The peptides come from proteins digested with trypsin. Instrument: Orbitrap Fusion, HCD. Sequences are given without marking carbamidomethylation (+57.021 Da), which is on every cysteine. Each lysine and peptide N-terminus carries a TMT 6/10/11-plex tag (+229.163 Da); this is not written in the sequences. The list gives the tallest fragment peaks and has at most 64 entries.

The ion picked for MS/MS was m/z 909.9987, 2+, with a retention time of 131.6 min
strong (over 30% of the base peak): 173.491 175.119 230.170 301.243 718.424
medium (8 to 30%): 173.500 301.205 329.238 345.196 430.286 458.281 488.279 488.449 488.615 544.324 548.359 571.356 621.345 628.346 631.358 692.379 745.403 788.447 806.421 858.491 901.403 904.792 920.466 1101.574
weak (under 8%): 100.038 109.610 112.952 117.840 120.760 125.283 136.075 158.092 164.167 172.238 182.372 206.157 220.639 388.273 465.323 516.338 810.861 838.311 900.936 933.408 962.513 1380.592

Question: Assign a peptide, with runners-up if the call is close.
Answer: VSSQNIQDFPSVLR [secure, 99%]

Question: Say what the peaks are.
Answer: y1 = 175.119, y5 = 571.356, y6 = 718.424, b1 = 329.238, b4 = 631.358, b5 = 745.403, b6 = 858.491, b8 = 1101.574, y1-NH3 = 158.092, a1 = 301.243, a2 = 388.273, cleaved tag = 230.170

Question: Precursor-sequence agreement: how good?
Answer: Theory gives m/z 909.9992; the error is then -0.6 ppm.